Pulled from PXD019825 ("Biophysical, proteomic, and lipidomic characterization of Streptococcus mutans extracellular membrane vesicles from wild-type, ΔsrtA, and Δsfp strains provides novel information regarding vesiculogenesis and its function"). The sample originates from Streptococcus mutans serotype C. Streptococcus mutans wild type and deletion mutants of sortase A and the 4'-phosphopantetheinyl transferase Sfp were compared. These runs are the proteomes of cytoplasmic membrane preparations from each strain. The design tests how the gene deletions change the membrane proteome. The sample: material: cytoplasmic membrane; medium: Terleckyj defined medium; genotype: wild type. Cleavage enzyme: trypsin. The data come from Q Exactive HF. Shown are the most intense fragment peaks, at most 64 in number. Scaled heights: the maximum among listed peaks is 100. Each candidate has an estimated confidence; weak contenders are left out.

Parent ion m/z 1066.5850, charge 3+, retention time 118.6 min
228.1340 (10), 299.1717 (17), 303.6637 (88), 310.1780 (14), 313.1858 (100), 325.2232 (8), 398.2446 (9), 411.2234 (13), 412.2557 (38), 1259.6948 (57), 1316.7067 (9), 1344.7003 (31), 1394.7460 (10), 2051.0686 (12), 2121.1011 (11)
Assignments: 310.1780: y2+ +YK, 1259.6948: y11+, 2121.1011: y19+, 313.1858: b3+ +IAQ, 412.2557: b4+ +V, 228.1340: QV internal, 299.1717: AQV internal, 411.2234: PVVD internal
First choice: IAQVVGPVVDVAFATDDKLPEINNALVVYK
Est. probability: 0.60
Alternatives: none of these [0.40]
Measured neutral mass: 3196.733 Da